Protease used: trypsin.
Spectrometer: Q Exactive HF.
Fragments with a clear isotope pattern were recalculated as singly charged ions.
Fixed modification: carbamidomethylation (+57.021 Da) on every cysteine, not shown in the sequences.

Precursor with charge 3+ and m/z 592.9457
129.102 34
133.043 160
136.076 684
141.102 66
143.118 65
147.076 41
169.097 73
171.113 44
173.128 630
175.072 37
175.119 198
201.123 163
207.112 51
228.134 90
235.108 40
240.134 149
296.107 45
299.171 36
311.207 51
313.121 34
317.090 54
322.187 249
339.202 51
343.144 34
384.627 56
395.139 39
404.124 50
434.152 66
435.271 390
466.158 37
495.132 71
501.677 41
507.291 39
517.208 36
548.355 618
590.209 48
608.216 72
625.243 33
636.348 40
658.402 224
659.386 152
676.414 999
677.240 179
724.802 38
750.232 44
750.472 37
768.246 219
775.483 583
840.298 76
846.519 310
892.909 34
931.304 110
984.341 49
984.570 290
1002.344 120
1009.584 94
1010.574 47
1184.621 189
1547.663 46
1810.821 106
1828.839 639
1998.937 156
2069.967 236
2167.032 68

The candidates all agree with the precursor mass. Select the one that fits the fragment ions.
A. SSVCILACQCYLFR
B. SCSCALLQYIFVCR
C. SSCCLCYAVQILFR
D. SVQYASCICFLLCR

Select C (SSCCLCYAVQILFR).

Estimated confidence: 99%
Fragment matches:
- 133.043: C(cam) immonium
- 136.076: Y immonium
- 143.118: internal AV-CO
- 147.076: a(2)
- 171.113: internal AV
- 175.072: b(2)
- 175.119: y(1)
- 207.112: internal YA-CO
- 228.134: internal VQ
- 235.108: internal YA
- 299.171: internal AVQ
- 317.090: b(3)-H2O
- 322.187: y(2)
- 395.139: internal CYA
- 434.152: internal CCL
- 435.271: y(3)
- 495.132: b(4)
- 548.355: y(4)
- 590.209: b(5)-H2O
- 608.216: b(5)
- 659.386: y(5)-NH3
- 676.414: y(5)
- 750.232: b(6)-H2O
- 768.246: b(6)
- 775.483: y(6)
- 846.519: y(7)
- 931.304: b(7)
- 984.341: b(8)-H2O
- 1002.344: b(8)
- 1009.584: y(8)